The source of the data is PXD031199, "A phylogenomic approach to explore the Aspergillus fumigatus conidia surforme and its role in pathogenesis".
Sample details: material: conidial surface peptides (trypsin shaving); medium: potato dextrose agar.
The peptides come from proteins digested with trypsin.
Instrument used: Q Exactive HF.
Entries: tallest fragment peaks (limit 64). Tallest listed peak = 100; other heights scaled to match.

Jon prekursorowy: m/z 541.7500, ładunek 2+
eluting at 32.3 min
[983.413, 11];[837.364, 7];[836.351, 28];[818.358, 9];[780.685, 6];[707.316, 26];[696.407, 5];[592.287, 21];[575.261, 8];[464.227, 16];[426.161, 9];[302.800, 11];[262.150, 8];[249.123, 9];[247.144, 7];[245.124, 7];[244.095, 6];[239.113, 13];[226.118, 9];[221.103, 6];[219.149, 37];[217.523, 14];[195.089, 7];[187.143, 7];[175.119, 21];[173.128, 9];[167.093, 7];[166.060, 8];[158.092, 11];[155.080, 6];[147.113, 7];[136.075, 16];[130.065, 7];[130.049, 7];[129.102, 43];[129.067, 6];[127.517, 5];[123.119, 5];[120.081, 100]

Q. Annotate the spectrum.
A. y1 = 175.12, y2 = 262.15, y4 = 464.23, y5 = 592.29, y6 = 707.32, y7 = 836.35, y8 = 983.41, b2 = 247.14, y1-NH3 = 158.09, y2-NH3 = 245.12, y5-NH3 = 575.26, a2 = 219.15, internal-DQ = 244.10, immonium F = 120.08

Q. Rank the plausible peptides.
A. VFEDQAMSR
Match probability: 99%

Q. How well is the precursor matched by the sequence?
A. The error is -0.7 ppm relative to the theoretical m/z of 541.7504.

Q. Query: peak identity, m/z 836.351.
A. It is y7 at m/z 836.351: the last 7 residues (EDQAMSR), charge 1+.

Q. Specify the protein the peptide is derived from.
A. RNA-binding La domain protein (An08g05260, A0AAJ6VQK2, Aspergillus niger), residues 199 to 207 (other genes whose proteins hold it: 8).